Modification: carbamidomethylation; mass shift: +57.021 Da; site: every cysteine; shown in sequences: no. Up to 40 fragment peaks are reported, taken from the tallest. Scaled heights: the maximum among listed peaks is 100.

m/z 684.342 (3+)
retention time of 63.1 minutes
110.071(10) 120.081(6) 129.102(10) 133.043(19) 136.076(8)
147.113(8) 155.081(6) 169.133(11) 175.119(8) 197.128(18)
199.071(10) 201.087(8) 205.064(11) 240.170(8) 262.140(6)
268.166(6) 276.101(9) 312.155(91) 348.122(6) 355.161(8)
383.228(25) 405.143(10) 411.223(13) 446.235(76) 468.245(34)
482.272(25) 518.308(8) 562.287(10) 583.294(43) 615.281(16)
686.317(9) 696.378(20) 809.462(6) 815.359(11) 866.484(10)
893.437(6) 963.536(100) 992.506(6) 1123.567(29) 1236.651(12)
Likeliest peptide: [Acetyl]-LGDVGMAELCPGLLHPSSR (very strong, 99%)
Share of listed intensity explained: 59%
Bond coverage: 11 of 18
Source protein: Ribonuclease inhibitor (RNH1, P13489)
Taxon: Homo sapiens
Observed mass: 2050.004 Da
Stretches of unproven order: L1-M6, P16-S18
Peak assignments: y(9) (963.536), y(4) (446.235), y(5) (583.294), y(10) (1123.567), y(9)++ (482.272), y(6) (696.378), imm(C(cam)) (133.043), b(6) (615.281), y(11) (1236.651), b(8) (815.359), y(8) (866.484), y(10)++ (562.287), imm(H) (110.071), b(7) (686.317), int. PGLLH (518.308), int. AE (201.087), y(1) (175.119), int. PGL (268.166), int. PG (155.081), y(7) (809.462)

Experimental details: The sample was obtained from Homo sapiens. Experimental condition: clinical group: histologically normal; time: adult; material: ovary; extract: SDS-PAGE gel protein fractionation; method: gel fractionation, LTQ Orbitrap Elite; fraction: 16. The sample was digested using trypsin. Fragmentation technique: HCD.